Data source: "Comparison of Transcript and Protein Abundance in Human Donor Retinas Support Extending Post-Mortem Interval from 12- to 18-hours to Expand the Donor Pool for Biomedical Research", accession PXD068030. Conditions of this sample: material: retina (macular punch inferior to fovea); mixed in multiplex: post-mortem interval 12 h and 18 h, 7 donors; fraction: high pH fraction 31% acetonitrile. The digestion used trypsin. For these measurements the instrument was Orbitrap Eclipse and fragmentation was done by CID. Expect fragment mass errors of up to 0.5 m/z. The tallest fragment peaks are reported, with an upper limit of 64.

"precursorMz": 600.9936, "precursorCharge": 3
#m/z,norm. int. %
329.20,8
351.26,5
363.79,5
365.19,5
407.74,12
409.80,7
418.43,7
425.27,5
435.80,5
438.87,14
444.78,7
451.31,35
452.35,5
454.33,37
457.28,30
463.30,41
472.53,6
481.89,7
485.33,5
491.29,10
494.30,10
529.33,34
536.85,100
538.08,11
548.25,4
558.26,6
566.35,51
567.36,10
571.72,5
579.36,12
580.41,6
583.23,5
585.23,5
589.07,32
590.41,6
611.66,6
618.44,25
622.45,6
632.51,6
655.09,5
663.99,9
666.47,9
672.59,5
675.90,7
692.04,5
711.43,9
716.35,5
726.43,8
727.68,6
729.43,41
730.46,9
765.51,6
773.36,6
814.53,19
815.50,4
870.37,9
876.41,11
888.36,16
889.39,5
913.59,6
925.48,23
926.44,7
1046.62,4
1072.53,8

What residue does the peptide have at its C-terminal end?
Lysine (K).

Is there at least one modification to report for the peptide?
Yes, record a TMTpro tag on the N-terminus and a TMTpro tag on K10.

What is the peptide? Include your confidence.
1. [+304.2071]-DFVTSAFYDK[+304.2071]: almost certain, 99%

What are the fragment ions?
536.85 → b7++
566.35 → y2
463.30 → b6++
729.43 → y3
454.33 → b6-H2O++
451.31 → y1
618.44 → b8++
925.48 → b6
438.87 → y4++
876.41 → y4
730.46 → y3 13C
666.47 → b3
711.43 → y3-H2O
1072.53 → b7
675.90 → b9++
926.44 → b6 13C
452.35 → y1 13C
365.19 → y3++

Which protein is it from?
Rhodopsin kinase GRK7 (GRK7, Q8WTQ7), residues 165 to 174.

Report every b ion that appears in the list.
b3, b6, b7, b8 and b9.

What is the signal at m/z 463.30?
The peak at m/z 463.30 belongs to b6++, i.e. the first 6 residues (DFVTSA), charge 2+.

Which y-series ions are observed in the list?
y1, y2, y3 and y4.